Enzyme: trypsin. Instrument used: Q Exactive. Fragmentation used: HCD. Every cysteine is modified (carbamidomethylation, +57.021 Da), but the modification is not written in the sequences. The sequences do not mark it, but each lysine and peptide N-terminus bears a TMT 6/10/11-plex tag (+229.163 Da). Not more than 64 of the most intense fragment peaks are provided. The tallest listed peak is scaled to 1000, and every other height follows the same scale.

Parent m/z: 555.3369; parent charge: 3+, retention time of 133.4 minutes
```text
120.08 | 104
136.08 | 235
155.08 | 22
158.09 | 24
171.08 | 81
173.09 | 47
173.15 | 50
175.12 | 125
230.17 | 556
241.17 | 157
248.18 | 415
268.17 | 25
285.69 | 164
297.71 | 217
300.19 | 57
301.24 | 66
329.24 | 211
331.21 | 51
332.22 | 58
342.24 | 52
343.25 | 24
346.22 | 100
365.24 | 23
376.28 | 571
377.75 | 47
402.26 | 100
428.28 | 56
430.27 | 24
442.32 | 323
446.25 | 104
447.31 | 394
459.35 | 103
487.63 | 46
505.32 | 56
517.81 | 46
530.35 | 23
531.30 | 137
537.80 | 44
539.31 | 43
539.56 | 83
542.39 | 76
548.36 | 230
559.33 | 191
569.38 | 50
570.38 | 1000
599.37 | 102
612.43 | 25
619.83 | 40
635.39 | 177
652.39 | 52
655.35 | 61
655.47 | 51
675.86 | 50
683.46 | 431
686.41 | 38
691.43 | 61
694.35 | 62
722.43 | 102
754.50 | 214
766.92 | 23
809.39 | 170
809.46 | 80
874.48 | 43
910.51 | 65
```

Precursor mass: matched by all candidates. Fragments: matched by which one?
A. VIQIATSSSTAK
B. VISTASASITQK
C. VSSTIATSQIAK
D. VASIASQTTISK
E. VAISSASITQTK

A, peptide VIQIATSSSTAK.

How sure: secure
Explained peaks: b3 (570.38), y1 (376.28), tag ion (230.17), b4 (683.46), y2 (447.31), b2 (442.32), y3 (548.36), b5 (754.50), b1 (329.24), y4 (635.39), y5 (722.43), y6 (809.46), a3 (542.39), a1 (301.24), y7 (910.51), a4 (655.47), internal-AT (173.09), y3-H2O (530.35), internal-AT-H2O (155.08)